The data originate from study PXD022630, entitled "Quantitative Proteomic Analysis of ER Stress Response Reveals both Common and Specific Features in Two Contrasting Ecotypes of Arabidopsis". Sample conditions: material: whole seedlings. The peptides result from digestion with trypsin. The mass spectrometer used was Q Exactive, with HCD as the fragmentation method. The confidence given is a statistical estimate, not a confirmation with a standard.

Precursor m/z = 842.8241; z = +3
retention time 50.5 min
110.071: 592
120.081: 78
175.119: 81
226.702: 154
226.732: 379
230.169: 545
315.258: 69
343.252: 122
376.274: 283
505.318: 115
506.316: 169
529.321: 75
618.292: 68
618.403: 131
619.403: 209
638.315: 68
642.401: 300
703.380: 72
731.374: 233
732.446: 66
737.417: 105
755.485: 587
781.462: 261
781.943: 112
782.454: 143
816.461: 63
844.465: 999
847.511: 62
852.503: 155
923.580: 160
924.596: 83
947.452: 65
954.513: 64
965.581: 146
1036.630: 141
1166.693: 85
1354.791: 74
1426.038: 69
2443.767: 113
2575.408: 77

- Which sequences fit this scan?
  (tmt)-LEGIIPALETSHALAYLEK(tmt)
Assignment confidence: very high, 99%

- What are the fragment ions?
  376.27,y1
505.32,y2
618.40,y3
781.46,y4
852.50,y5
965.58,y6
343.25,b1
529.32,b3
642.40,b4
755.49,b5
923.58,b7
315.26,a1
110.07,immonium H
230.17,cleaved tag
782.45,y4 M+1
924.60,b7 M+1

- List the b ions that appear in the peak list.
  b1, b3, b4, b5 and b7.

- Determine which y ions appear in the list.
  y1, y2, y3, y4, y5 and y6.

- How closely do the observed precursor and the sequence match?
  The deviation from the calculated m/z of 842.8243 is -0.2 ppm.